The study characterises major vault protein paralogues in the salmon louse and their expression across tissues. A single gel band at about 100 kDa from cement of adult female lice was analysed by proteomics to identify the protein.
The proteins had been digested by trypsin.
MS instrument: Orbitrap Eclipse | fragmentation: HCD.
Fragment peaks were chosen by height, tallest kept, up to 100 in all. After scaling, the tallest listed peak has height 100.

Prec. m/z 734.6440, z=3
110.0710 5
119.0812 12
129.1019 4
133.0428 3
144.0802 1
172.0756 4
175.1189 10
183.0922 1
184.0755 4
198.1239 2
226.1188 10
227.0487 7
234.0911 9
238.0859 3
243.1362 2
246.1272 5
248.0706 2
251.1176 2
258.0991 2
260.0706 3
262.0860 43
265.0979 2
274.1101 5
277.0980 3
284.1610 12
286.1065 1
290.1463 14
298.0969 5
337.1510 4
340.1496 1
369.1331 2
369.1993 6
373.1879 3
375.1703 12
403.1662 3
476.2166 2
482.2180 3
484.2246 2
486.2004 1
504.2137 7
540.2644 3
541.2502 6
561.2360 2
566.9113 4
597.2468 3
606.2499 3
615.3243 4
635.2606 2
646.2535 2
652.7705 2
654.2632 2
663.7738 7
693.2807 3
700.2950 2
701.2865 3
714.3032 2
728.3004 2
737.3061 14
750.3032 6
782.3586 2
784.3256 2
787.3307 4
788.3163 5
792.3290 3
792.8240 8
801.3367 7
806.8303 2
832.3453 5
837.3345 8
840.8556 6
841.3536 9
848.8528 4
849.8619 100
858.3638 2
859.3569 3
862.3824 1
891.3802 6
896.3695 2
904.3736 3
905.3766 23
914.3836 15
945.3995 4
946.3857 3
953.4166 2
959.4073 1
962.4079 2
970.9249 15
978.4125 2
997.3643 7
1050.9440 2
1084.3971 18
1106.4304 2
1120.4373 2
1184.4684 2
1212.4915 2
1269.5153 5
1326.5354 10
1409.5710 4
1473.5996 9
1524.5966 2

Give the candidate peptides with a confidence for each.
TC(+57.02)IEPQFGGKSC(+57.02)SGSSNDDR - 99%

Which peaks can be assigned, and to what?
- y1+ +R, 175.1189
- y2+ +D, 290.1463
- y5+ +SND, 606.2499
- y6+ +S, 693.2807
- y7+ +G, 750.3032
- y8+ +S, 837.3345
- y9+ +C(+57.02), 997.3643
- y10+ +S, 1084.3971
- y11+ +K, 1212.4915
- y12+ +G, 1269.5153
- y12++, 635.2606
- y13+ +G, 1326.5354
- y13++, 663.7738
- y14+ +F, 1473.5996
- y14++, 737.3061
- y15++ +Q, 801.3367
- y16++ +P, 849.8619
- y17++ +E, 914.3836
- y18++ +I, 970.9249
- y19++ +C(+57.02), 1050.9440
- b2+ +TC(+57.02), 262.0860
- b3+ +I, 375.1703
- b4+ +E, 504.2137
- y14-H2O++, 728.3004
- y15-H2O++, 792.3290
- y15-NH3++, 792.8240
- y16-H2O++, 840.8556
- y16-NH3++, 841.3536
- y17-H2O++, 905.3766
- y18-NH3++, 962.4079
- b4-H2O+, 486.2004
- a2+, 234.0911
- a4+, 476.2166
- int(PQ-CO), 198.1239
- int(PQ), 226.1188
- int(IE), 243.1362
- int(SC(+57.02)), 248.0706
- int(PQF), 373.1879
- int(C(+57.02)IE), 403.1662
- int(PQFGGK), 615.3243
- imm(C(cam)), 133.0428

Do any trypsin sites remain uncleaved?
Yes; the enzyme missed 1, after K10.

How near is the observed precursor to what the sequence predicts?
m/z (calc) = 734.6444; error = -0.5 ppm.

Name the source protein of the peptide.
Female cement gland secreted 1 (LSAA_1793, A0A649ZUQ4), residues 573 to 592; number of other genes with the same peptide: 4.

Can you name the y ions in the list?
y1, y2, y5, y6, y7, y8, y9, y10, y11, y12, y13, y14, y15, y16, y17, y18 and y19.